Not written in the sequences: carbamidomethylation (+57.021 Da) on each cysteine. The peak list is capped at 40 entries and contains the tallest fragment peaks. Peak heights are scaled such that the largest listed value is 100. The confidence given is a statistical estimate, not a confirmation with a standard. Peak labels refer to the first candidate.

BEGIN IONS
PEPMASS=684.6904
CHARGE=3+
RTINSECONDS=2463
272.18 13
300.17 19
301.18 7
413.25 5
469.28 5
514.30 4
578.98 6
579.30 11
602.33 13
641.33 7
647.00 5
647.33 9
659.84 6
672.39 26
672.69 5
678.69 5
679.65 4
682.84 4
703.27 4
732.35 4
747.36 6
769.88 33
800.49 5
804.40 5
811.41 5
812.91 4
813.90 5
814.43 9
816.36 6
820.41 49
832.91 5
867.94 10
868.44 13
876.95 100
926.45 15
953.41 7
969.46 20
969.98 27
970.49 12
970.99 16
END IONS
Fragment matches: y6 at 672.39 | y7 +K at 800.49 | y8 2+ +H at 469.28 | y10 2+ +EH at 602.33 | y11 2+ +D at 659.84 | y13 2+ +GY at 769.88 | y14 2+ +T at 820.41 | y15 2+ +L at 876.95 | y16 3+ +W at 647.00 | b2 +LW at 300.17 | b4 +LT at 514.30 | y14-H2O 2+ at 811.41 | y15-H2O 2+ at 867.94 | y15-NH3 2+ at 868.44 | a2 at 272.18 | p-H2O 3+ at 678.69 | y16 3+ 13C at 647.33
Candidates, best first:
1. LWLTGYDEHHKPLSVEK (near certain)
Theoretical neutral mass: 2051.0476 Da; Matched intensity: 62%; Bonds covered: 9 of 16; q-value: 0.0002; Neutral mass: 2051.049 Da; Order taken from the database: G5-Y6, E8-H9, P12-K17

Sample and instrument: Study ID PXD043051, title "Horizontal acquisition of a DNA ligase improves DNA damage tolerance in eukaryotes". Origin (species): Adineta vaga. Recorded for this sample: material: whole animal soluble protein extract. Digestion enzyme: trypsin. The instrument was timsTOF Pro.